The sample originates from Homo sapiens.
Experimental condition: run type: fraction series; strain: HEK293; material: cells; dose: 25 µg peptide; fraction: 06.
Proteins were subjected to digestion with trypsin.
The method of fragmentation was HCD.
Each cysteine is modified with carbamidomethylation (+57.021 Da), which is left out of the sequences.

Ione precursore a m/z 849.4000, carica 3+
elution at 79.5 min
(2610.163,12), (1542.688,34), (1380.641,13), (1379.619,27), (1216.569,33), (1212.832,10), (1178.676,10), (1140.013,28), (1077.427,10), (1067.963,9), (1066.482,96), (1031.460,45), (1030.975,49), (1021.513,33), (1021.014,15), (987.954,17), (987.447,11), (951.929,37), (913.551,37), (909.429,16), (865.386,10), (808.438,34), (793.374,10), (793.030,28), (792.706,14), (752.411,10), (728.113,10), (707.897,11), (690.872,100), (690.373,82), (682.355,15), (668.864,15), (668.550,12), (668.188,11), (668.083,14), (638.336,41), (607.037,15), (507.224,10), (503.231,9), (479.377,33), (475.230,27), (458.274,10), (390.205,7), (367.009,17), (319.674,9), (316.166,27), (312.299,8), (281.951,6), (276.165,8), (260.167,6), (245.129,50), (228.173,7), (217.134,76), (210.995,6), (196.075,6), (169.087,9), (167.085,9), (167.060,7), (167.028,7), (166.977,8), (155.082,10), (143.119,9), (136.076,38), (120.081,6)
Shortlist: {"GIPFASASSSVYYGSYSRPYGSDK": "fairly high"}
Molecular formula: C115H164N28O38
Share of listed intensity explained: 31%
Protein: NF-kappa-B-activating protein (NKAP, Q8N5F7)
Residues: 89-112
Organism: Homo sapiens
What each peak is:
909.429 y8
1216.569 y11 +GSY
1379.619 y12 +Y
1542.688 y13 +Y
951.929 y17++
987.447 y18++ +A
1030.975 y19++ +S
1066.482 y20++ +A
1140.013 y21++ +F
143.119 a2
316.166 internal-PFA
120.081 Imm-F
136.076 Imm-Y
987.954 y18++ isotope